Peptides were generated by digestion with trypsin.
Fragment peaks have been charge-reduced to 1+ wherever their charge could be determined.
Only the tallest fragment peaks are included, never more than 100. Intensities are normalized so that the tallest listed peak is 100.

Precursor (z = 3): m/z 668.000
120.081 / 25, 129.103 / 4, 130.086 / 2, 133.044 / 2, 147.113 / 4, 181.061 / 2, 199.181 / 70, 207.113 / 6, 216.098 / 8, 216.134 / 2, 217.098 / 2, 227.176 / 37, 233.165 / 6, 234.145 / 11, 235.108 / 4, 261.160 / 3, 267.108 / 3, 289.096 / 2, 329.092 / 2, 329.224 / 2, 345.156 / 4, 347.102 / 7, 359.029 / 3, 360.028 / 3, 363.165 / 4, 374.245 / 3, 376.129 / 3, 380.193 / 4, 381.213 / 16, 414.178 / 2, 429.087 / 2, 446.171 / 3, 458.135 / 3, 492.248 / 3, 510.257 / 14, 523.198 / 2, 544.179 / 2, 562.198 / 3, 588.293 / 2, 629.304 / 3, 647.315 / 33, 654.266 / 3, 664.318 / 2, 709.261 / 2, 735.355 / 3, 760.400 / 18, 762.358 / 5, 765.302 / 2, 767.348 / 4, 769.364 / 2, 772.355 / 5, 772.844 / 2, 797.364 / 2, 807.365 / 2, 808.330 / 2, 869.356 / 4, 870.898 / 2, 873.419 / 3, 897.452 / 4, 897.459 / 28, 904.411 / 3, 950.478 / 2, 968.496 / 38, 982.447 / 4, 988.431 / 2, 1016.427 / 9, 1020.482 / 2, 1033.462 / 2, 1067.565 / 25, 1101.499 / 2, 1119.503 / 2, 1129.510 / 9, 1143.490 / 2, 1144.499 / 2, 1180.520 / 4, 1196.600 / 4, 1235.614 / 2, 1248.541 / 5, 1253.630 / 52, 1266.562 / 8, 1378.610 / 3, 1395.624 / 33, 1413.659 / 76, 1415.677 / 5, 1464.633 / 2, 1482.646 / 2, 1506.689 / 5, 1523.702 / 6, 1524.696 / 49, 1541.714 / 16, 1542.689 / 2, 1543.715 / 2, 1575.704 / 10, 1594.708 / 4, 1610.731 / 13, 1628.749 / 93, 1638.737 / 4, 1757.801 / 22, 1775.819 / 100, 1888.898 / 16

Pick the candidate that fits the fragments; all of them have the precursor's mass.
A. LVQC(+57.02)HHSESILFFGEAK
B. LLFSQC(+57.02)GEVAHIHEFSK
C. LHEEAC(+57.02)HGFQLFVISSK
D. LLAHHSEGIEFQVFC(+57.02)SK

Option: B; peptide: LLFSQC(+57.02)GEVAHIHEFSK.

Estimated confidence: 0.99
Labelled peaks:
1775.82  y15
1628.75  y14
1413.66  y12
199.18  a2
1253.63  y11
1524.70  y13-NH3
968.50  y8
227.18  b2
647.32  y5
897.46  y7
1067.57  y9
120.08  imm F
1757.80  y15-H2O
760.40  y6
381.21  y3
1888.90  y16
1541.71  y13
510.26  y4
1610.73  y14-H2O
234.15  y2
216.10  int(SQ)
347.10  int(C(+57.02)GE)
207.11  int(FS-CO)
233.17  int(LF-CO)
1523.70  y13-H2O
762.36  y13-H2O^2+
345.16  int(FSQ-H2O)
235.11  int(FS)
1196.60  y10
147.11  y1
380.19  int(IHE)
129.10  y1-H2O
363.17  int(FSQ)
492.25  y4-H2O
629.30  y5-H2O
376.13  int(SQC(+57.02))
374.25  b3
446.17  int(C(+57.02)GEV)
267.11  int(HE)
261.16  int(LF)
1235.61  y11-H2O
414.18  int(HEF)
216.13  y2-H2O
523.20  int(FSQC(+57.02))
133.04  imm C(cam)
950.48  y8-H2O
289.10  int(QC(+57.02))
217.10  int(FS-H2O)
329.09  int(C(+57.02)GE-H2O)
130.09  y1-NH3